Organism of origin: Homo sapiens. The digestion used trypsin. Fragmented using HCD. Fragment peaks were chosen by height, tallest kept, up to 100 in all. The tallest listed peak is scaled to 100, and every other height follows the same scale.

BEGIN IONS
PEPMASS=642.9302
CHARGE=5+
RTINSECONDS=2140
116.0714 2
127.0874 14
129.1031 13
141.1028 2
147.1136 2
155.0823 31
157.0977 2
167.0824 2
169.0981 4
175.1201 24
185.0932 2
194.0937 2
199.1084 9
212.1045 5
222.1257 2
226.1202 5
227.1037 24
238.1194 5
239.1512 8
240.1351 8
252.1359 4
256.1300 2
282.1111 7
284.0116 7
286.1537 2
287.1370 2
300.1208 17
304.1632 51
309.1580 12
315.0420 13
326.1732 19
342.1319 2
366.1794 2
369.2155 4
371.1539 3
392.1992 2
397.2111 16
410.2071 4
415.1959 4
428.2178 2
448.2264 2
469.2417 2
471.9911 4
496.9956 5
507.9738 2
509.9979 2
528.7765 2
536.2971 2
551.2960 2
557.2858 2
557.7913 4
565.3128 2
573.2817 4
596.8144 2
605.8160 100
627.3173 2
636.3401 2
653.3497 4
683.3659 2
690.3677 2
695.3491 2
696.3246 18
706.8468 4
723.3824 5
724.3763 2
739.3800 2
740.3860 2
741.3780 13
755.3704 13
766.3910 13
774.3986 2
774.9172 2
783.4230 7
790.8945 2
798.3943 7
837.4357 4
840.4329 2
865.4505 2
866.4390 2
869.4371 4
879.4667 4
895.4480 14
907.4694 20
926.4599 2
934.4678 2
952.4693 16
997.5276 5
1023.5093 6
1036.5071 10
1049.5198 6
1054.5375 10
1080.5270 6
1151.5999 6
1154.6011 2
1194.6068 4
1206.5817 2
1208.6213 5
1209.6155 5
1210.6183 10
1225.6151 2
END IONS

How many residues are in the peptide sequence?
The peptide is 31 residues long.

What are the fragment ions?
y_1	175.1201
y_2	304.1632
y_6	783.4230
y_9++	528.7765
y_10++	557.2858
y_11	1210.6183
y_11++	605.8160
y_13++	706.8468
y_14++	755.3704
y_15++	790.8945
y_16++	840.4329
b_2	155.0823
b_3	252.1359
b_4	309.1580
b_8	690.3677
b_9	837.4357
b_11	1049.5198
b_13++	653.3497
b_15++	766.3910
y_2-H2O	286.1537
y_2-NH3	287.1370
y_3-H2O	415.1959
y_8-H2O++	469.2417
y_11-H2O++	596.8144
b_19-H2O++	934.4678
a_2	127.0874
int. PA-CO	141.1028
int. PS-CO	157.0977
int. PS-H2O	167.0824
int. PA	169.0981
int. PS	185.0932
int. PE-CO	199.1084
int. GPG	212.1045
int. GPA	226.1202
int. PE	227.1037
int. APS-H2O	238.1194
int. APS	256.1300
int. PSD-H2O	282.1111
int. PSD	300.1208
int. PEV	326.1732
int. PEVA	397.2111
int. PGTTA	428.2178
int. PGPAGR	536.2971

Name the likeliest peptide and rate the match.
PGPGPAGRFPDQKPEVAPSDPGTTAPPREER (prob. 99%)

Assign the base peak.
That's y_11++ at m/z 605.8160, in other words the last 11 residues (PGTTAPPREER), charge 2+.

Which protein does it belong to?
Rabphilin-3A (RPH3A, Q9Y2J0), residues 302 to 332.

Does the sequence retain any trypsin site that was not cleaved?
2 missed: after R8 and R28.

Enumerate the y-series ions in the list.
y1, y2, y6, y9, y10, y11, y13, y14, y15 and y16.